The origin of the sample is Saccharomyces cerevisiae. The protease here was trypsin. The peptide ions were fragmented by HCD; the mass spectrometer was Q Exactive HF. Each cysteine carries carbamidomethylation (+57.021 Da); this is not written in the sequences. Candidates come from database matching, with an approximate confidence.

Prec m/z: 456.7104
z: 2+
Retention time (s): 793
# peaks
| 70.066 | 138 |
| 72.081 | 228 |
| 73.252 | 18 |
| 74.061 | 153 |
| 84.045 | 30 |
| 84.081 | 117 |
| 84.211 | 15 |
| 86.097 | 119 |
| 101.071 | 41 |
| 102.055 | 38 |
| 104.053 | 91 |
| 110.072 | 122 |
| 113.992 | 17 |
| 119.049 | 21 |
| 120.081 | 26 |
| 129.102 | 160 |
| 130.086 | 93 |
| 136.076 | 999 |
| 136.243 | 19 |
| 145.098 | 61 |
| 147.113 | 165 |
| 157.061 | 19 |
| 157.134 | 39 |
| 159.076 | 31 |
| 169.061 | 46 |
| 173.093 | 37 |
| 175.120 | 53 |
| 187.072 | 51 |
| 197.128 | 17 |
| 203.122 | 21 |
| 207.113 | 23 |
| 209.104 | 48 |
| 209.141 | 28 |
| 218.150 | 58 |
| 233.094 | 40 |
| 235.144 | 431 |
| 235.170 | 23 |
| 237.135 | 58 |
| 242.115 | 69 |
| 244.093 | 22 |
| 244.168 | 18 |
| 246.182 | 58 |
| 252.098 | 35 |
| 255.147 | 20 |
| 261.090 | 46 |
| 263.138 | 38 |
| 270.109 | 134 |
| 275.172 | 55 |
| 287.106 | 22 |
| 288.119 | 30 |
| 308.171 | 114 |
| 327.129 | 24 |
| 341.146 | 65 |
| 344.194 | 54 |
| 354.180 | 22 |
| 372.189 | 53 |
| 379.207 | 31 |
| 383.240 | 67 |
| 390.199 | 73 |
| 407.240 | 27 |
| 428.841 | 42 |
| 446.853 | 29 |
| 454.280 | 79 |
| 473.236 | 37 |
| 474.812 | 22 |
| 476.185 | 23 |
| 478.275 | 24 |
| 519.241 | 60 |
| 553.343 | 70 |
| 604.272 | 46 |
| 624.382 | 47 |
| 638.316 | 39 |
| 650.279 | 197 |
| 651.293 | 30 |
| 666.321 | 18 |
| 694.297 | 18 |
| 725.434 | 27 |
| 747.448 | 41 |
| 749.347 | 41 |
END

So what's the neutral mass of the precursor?
911.406 Da, i.e. (m/z − 1.00728) × 2.

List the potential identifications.
YVMES[Formyl]GAK
Match confidence: 0.90
Not ruled out: n/a

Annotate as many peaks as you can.
imm Y at 136.076; a2 at 235.144; imm V at 72.081; y6 at 650.279; y1 at 147.113; y1-18 at 129.102; imm K-17 at 84.081; y1-17 at 130.086; imm M at 104.053; y4 at 390.199; y5 at 519.241; y2 at 218.150; y3 at 275.172; y4-18 at 372.189; ME internal at 261.090; y7 at 749.347; ME-28 internal at 233.094; b2 at 263.138; imm E at 102.055; imm E-18 at 84.045; S[Formyl]GA internal at 244.093

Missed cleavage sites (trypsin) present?
No missed cleavages.

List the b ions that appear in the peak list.
b2.

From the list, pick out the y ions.
y1, y2, y3, y4, y5, y6 and y7.

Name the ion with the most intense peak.
Ion: imm Y. m/z: 136.076. Corresponds to the immonium ion of tyrosine.